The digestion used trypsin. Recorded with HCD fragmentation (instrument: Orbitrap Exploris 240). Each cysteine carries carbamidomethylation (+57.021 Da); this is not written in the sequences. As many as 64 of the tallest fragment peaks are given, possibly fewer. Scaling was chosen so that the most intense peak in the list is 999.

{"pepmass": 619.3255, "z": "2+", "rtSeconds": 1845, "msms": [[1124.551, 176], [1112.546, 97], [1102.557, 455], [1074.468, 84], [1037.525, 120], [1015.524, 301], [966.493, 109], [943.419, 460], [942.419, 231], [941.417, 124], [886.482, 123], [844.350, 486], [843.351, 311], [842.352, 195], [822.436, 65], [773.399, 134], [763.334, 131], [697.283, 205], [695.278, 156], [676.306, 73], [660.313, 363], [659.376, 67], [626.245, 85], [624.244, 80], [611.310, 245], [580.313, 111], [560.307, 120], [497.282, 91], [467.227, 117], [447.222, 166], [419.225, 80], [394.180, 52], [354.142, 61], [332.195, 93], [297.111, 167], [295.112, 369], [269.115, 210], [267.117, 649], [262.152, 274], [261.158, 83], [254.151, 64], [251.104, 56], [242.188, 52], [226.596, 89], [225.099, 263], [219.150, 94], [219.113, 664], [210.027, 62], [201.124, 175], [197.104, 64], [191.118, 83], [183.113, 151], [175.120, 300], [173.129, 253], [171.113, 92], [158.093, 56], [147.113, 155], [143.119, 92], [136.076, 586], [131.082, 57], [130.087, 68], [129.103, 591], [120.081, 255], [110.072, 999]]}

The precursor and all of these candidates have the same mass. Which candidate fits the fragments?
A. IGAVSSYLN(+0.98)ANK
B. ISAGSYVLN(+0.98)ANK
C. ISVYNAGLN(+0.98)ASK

Which one? B, ISAGSYVLN(+0.98)ANK. In terms of matched b and y ions, the counts are 7 for A, 11 for B and 4 for C.

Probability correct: 98%
What each peak is: 129.103 is y1-H2O | 136.076 is imm Y | 173.129 is a2 | 1124.551 is y11 | 201.124 is b2 | 447.222 is y4 | 147.113 is y1 | 183.113 is b2-H2O | 1037.525 is y10 | 560.307 is y5 | 966.493 is y9 | 332.195 is y3 | 261.158 is y2 | 130.087 is y1-NH3 | 659.376 is y6 | 822.436 is y7 | 254.151 is b3-H2O